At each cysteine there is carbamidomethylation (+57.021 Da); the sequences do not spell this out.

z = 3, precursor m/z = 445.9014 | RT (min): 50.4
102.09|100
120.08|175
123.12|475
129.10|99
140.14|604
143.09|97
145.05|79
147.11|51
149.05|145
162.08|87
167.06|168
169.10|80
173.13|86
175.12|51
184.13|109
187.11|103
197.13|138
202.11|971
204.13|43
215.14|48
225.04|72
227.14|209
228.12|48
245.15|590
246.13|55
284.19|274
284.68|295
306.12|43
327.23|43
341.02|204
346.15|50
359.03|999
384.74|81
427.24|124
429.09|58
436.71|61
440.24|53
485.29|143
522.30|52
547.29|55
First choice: EIDVNDKFSLR
Estimated confidence: probable, 90%
Other possibilities: none
Calculated mass: 1334.6830 Da; Mass error: -0.5 ppm; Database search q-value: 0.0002
Identified fragments: 175.12 (y1), 522.30 (y4), 440.24 (y7²⁺), 547.29 (y9²⁺), 215.14 (a2), 120.08 (imm. F)

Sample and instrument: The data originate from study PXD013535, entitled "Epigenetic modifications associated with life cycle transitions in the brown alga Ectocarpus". organism=Ectocarpus siliculosus. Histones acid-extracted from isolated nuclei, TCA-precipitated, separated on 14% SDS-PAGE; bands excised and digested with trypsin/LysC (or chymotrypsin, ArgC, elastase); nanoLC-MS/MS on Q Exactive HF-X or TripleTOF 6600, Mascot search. Conditions of this sample: strain: Ec32; material: histones from isolated nuclei; extract: acid-extracted histones, SDS-PAGE gel band, protease digest. Cleaved with trypsin. Instrument used: Q Exactive HF-X. Fragmentation used: HCD.